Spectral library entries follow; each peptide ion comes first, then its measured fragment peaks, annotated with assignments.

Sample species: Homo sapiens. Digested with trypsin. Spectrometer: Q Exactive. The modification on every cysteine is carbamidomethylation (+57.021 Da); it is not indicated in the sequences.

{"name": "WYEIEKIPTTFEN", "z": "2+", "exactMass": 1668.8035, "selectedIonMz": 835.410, "peaks": [[110.071,6],[120.081,42,"imm. F"],[129.103,27],[130.065,24],[132.081,7],[133.061,21,"y1"],[136.076,7,"imm. Y"],[138.056,16],[143.119,11],[147.113,5],[159.092,61,"imm. W"],[169.134,4],[170.060,5],[199.180,29],[217.609,55],[217.631,7],[221.129,7,"internal TF-28"],[227.067,23],[227.176,6],[230.076,4],[230.114,4],[240.134,6,"internal EK-18"],[244.093,36,"y2-18"],[249.123,20,"internal TF"],[256.202,8],[258.145,5,"internal EK"],[260.108,5],[262.103,13,"y2"],[264.135,4],[277.120,20,"internal FE"],[282.146,14],[291.165,4],[293.114,5,"internal YE"],[305.129,45],[305.779,19],[322.155,100,"a2"],[333.123,16],[350.151,34,"b2"],[371.232,5,"internal IEK"],[378.165,5,"internal TFE"],[447.219,4],[462.163,6],[479.193,37,"b3"],[535.236,4],[575.260,4],[576.267,16,"internal PTTFE"],[595.350,4],[613.359,12],[626.317,7],[691.298,16,"y6-17"],[697.400,8],[704.292,5],[708.321,47,"y6"],[721.313,5,"b5"],[727.360,8],[776.412,7],[821.404,6,"y7"],[944.489,6,"b7-18"],[946.474,5],[962.497,21,"b7"],[1028.486,12],[1061.513,5,"y9-17"],[1078.543,4,"y9"],[1191.618,7,"y10"]]}
Certainty: 0.99

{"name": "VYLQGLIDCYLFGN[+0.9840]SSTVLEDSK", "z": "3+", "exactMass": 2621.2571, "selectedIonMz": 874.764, "peaks": [[101.071,4,"imm. Q"],[120.081,88,"imm. F"],[129.102,42,"y1-18"],[130.086,3,"y1-17"],[133.043,4,"imm. C(cam)"],[136.064,4],[136.076,100,"imm. Y"],[147.113,9,"y1"],[169.133,8],[187.108,3],[197.129,4],[200.139,3],[201.124,3,"internal TV"],[205.097,8,"internal FG"],[216.133,3,"y2-18"],[230.112,3],[234.145,24,"y2"],[235.144,20,"a2"],[242.150,8,"internal LQ"],[243.133,3,"internal LE"],[263.139,27,"b2"],[276.065,4,"internal DC"],[299.172,7,"internal LQG"],[305.777,18],[320.124,8,"internal FGN[+0.9840]"],[331.161,3,"y3-18"],[348.118,3],[349.172,20,"y3"],[376.222,9,"b3"],[389.148,3,"internal IDC"],[405.214,4,"internal YLQ"],[412.257,3,"internal LQGL"],[439.129,6,"internal DCY"],[478.216,18,"y4"],[504.281,4,"b4"],[547.313,3],[552.210,3,"internal IDCY"],[575.315,3],[591.299,32,"y5"],[646.386,3],[657.358,3,"b6-17"],[674.389,17,"b6"],[690.370,14,"y6"],[691.363,3],[697.398,3],[698.389,3],[787.467,9,"b7"],[791.414,12,"y7"],[857.476,2],[878.453,14,"y8"],[881.479,2],[902.504,3,"b8"],[963.469,3],[965.480,20,"y9"],[966.472,9],[971.504,10],[1047.994,4],[1062.519,11,"b9"],[1080.500,12,"y10"],[1119.515,4,"y11-18"],[1137.530,43,"y11"],[1225.587,8,"b10"],[1284.595,26,"y12"],[1397.673,3,"y13"]]}
Certainty: 0.99

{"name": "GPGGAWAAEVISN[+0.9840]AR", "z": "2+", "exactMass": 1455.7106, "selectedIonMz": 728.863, "peaks": [[115.087,6],[120.081,10],[127.087,36,"a2"],[129.102,7],[147.113,3],[153.102,3],[155.081,24,"b2"],[158.093,3,"y1-17"],[159.091,12,"imm. W"],[172.108,5],[175.119,22,"y1"],[181.096,3],[212.102,27,"b3"],[217.080,5],[218.088,16],[229.129,8,"y2-17"],[238.118,3],[241.129,7,"a4"],[243.109,11],[246.156,100,"y2"],[255.145,6],[258.124,3,"internal AW"],[269.124,21,"b4"],[283.141,12,"internal PGGA"],[295.139,14],[300.161,3],[305.784,7],[312.166,32,"a5"],[322.150,18,"b5-18"],[340.161,53,"b5"],[361.185,3,"y3"],[366.177,2],[386.216,17],[411.196,11],[441.227,2],[448.215,18,"y4"],[450.212,2],[463.210,5],[469.217,3,"internal PGGAW"],[481.220,8],[482.244,7],[498.245,25,"a6"],[501.241,5],[508.231,10,"b6-18"],[526.241,27,"b6"],[552.256,5],[561.298,20,"y5"],[569.282,7,"a7"],[579.269,8,"b7-18"],[597.279,18,"b7"],[606.702,11],[650.301,2,"b8-18"],[660.367,24,"y6"],[668.314,7,"b8"],[700.351,3,"y14^2+"],[711.343,6],[789.410,29,"y7"],[797.361,3,"b9"],[860.447,73,"y8"],[931.483,98,"y9"],[1117.561,76,"y10"],[1188.596,15,"y11"],[1245.623,9,"y12"],[1302.648,17,"y13"]]}
Certainty: 0.99